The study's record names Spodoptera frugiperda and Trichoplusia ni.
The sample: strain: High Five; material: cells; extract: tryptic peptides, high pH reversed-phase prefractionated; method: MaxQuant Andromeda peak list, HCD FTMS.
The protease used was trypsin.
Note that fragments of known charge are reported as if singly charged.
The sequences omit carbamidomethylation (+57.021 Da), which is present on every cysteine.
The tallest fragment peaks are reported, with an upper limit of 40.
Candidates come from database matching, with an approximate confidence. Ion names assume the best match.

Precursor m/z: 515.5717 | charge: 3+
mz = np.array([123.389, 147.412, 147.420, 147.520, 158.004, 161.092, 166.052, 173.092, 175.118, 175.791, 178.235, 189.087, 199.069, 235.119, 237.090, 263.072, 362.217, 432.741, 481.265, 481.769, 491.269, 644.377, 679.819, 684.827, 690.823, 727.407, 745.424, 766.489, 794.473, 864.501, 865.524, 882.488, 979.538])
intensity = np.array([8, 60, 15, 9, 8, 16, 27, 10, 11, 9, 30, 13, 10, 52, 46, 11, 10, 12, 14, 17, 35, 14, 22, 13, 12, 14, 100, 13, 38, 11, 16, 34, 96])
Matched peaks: 175.118 y1, 644.377 y5, 745.424 y6, 882.488 y7, 979.538 y8, 189.087 b2, 727.407 y6-H2O, 432.741 y7-H2O++, 481.265 y8-H2O++, 161.092 a2, 235.119 internal-PH, 263.072 internal-DM[Oxidation], 481.769 y8-H2O++ 13C
Assignment: TSDM[Oxidation]DPHTVEQLR
Est. probability: 0.99
Calculated mass: 1543.6937 Da
Precursor error: -0.3 ppm
Bonds covered: 6 of 12
Observed mass: 1543.693 Da
Order not fixed by the main ion series: T1-S2, D3-D5, V9-L12